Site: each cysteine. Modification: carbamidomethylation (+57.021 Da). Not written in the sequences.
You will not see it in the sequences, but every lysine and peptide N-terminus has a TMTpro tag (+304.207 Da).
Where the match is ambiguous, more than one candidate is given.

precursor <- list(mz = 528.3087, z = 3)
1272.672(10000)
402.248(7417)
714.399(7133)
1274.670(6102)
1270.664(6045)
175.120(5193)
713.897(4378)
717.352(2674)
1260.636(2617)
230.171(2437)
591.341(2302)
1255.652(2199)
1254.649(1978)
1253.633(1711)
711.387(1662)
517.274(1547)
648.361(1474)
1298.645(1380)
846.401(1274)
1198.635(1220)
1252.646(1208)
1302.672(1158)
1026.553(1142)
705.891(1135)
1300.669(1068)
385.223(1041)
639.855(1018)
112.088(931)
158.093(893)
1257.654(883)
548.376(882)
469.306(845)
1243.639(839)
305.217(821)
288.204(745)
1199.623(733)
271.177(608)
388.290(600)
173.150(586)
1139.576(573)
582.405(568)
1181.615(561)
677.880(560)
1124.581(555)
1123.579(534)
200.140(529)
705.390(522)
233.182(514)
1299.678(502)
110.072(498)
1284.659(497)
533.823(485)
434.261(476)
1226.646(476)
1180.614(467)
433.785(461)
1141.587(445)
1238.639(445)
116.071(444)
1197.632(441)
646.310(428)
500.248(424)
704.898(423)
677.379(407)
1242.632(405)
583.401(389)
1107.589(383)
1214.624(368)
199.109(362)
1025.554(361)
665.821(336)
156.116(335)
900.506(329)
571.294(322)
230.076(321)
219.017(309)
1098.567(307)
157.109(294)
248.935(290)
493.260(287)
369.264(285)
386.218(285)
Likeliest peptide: KEAEDNLR, moderate, 65%; or KEAEDNIR, very low, 30%
Observed mass: 1581.904 Da
Explained peaks (first sequence):
mz,ion
175.120,y1
288.204,y2
402.248,y3
517.274,y4
646.310,y5
717.352,y6
846.401,y7
369.264,b1++
433.785,b2++
469.306,b3++
533.823,b4++
591.341,b5++
648.361,b6++
704.898,b7++
157.109,y1-H2O
158.093,y1-NH3
271.177,y2-NH3
385.223,y3-NH3
500.248,y4-NH3
639.855,b6-NH3++
112.088,imm. R-NH3
305.217,intact tag

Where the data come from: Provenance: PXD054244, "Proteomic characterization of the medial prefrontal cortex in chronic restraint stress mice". Organism(s): Mus musculus. Sample details: material: medial prefrontal cortex. Digestion: trypsin. Run on Orbitrap Fusion Lumos.